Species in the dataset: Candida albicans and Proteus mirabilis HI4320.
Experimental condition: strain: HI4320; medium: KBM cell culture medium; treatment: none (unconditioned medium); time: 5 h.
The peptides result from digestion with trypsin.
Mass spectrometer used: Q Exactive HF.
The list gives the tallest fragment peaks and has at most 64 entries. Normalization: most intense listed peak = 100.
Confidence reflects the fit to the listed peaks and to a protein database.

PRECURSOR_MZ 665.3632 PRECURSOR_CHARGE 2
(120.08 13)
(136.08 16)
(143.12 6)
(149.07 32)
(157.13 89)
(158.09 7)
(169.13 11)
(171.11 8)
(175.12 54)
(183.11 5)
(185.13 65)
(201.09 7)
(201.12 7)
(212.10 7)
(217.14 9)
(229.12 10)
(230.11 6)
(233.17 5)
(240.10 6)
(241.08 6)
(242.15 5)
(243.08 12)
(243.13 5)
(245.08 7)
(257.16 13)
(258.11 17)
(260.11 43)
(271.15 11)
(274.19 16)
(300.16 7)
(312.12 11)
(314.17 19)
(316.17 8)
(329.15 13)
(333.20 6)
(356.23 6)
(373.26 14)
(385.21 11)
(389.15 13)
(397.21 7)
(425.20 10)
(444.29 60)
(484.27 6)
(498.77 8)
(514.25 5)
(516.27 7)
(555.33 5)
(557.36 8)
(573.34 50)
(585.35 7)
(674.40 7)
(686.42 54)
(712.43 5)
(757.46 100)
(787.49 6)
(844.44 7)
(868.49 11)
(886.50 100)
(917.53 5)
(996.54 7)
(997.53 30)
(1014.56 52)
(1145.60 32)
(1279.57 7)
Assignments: {"y1": 175.12, "y2": 274.19, "y3": 373.26, "y4": 444.29, "y5": 573.34, "y6": 686.42, "y7": 757.46, "y8": 886.50, "y9": 1014.56, "y10": 1145.60, "b2": 185.13, "b3": 316.17, "y1-NH3": 158.09, "y2-NH3": 257.16, "y3-NH3": 356.23, "y5-H2O": 555.33, "y8-H2O": 868.49, "y9-H2O": 996.54, "y9-NH3": 997.53, "y9-H2O++": 498.77, "a2": 157.13, "AV-CO internal": 143.12, "AV internal": 171.11, "EA internal": 201.09, "QE-CO internal": 230.11, "QE-H2O internal": 240.10, "LE internal": 243.13, "QE internal": 258.11, "MQ internal": 260.11, "EAV internal": 300.16, "EAL internal": 314.17, "QEA internal": 329.15, "ALEA internal": 385.21, "MQE internal": 389.15}
Putative peptide: ALMQEALEAVVR
Assignment confidence: 0.99
Calculated monoisotopic mass: 1328.7122 Da | Precursor mass error: -0.3 ppm | Share of listed intensity explained: 78% | Bonds covered: 10 of 11 | Source protein: Leucine--tRNA ligase (leuS, B4EV14) | Location: 748-759 | Protein's organism: Proteus mirabilis | Measured neutral mass: 1328.712 Da